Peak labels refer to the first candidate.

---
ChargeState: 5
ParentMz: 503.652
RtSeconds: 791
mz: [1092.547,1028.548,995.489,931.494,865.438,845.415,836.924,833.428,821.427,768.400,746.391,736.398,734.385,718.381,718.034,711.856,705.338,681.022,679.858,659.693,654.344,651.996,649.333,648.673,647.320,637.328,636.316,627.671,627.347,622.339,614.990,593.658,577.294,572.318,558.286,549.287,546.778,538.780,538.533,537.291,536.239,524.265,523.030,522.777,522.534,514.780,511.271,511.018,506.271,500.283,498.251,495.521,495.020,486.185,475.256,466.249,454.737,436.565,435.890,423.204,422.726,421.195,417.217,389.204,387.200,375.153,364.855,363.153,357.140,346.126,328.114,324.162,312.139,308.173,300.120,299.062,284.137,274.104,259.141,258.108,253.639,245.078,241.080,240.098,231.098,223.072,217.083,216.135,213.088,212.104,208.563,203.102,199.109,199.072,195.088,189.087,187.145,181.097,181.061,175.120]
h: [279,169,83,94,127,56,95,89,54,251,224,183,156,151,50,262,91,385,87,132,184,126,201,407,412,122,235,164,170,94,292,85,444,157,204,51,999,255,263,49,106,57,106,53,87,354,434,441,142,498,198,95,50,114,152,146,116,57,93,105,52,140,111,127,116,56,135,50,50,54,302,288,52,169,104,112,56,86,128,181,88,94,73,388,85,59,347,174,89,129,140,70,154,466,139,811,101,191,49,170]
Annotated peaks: 175.120 is y1, 549.287 is y4, 636.316 is y5, 821.427 is y6, 454.737 is y7^2, 995.489 is y8, 498.251 is y8^2, 364.855 is y9^3, 654.344 is y11^2, 436.565 is y11^3, 768.400 is y13^2, 836.924 is y14^2, 558.286 is y14^3, 865.438 is y15^2, 577.294 is y15^3, 614.990 is y16^3, 648.673 is y17^3, 681.022 is y18^3, 217.083 is b2, 346.126 is b3, 1092.547 is b10, 546.778 is b10^2, 711.856 is b13^2, 572.318 is y5-CH4SO, 931.494 is y8-CH4SO, 1028.548 is y9-CH4SO, 622.339 is y11-CH4SO^2, 736.398 is y13-CH4SO^2, 199.072 is b2-H2O, 328.114 is b3-H2O, 189.087 is a2, 308.173 is int LGH, 387.200 is int K[+57.0215]SN, 506.271 is int PTLGH
Suggested sequence: DTEQPTLGHLDSKPSSK[+57.0215]SNM[+15.9949]IR [fairly high, 90%]
Mods: carbamidomethylation on K17 and oxidation on M20
Calculated mass: 2513.2180 Da
Share of listed intensity explained: 46%
Source protein: Serine/threonine-protein kinase MARK2 (MARK2, Q7KZI7)
Residues: 15-36
Measured neutral mass: 2513.224 Da

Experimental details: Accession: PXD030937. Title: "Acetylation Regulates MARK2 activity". The sample was prepared from Homo sapiens. MARK2-KR immunoprecipitated from transfected 293A cells, SDS-PAGE, band excised, reduced, alkylated, in-gel trypsin digested, C18 desalted; Easy nLC 1200, PepMap C18 25 cm, 60 min gradient, Q Exactive HF DDA top15 HCD; Proteome Discoverer search with phospho and acetyl variable modifications. Sample details: strain: 293A; material: immunopurified MARK2 gel band from transfected cells; genotype: MARK2-K82R (kinase inactive) overexpression. The proteins had been digested by trypsin. The measurements used Q Exactive HF as the mass spectrometer and HCD for fragmentation.